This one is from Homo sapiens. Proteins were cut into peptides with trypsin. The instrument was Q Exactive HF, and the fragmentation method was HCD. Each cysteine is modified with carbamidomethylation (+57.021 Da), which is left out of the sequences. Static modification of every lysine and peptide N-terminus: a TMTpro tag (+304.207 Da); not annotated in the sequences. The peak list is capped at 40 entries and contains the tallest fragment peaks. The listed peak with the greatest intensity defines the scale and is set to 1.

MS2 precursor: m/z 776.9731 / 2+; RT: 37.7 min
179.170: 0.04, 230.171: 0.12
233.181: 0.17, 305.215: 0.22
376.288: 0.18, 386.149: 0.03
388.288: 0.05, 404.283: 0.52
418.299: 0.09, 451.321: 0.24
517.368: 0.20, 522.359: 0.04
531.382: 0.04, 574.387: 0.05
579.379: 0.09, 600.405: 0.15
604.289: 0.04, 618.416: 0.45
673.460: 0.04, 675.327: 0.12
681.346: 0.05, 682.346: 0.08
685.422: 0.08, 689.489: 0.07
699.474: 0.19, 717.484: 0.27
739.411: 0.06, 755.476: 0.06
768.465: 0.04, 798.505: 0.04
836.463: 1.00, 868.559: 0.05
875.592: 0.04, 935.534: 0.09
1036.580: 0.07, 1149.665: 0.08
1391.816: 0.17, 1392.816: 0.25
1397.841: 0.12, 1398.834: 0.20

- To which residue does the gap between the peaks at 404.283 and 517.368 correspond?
  The distance between the peaks is 113.085, which fits the residue mass of leucine or isoleucine (L/I), 113.084.

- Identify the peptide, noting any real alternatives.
  * VLTVPCQK | 0.99

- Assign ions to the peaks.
  intact tag (305.215); a1 (376.288); int. PCQ (386.149); b1 (404.283); y1 (451.321); b2 (517.368); y2 (579.379); b3-H2O (600.405); b3 (618.416); a4 (689.489); b4-H2O (699.474); b4 (717.484); y3 (739.411); precursor-NH3^2 (768.465); y4 (836.463); y5 (935.534); y6 (1036.580); y7 (1149.665)

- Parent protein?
  Tyrosine-protein kinase SYK (SYK, P43405), residues 254 to 261.

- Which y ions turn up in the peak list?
  y1, y2, y3, y4, y5, y6 and y7.

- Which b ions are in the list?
  b1, b2, b3 and b4.

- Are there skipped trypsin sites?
  Missed cleavages: none.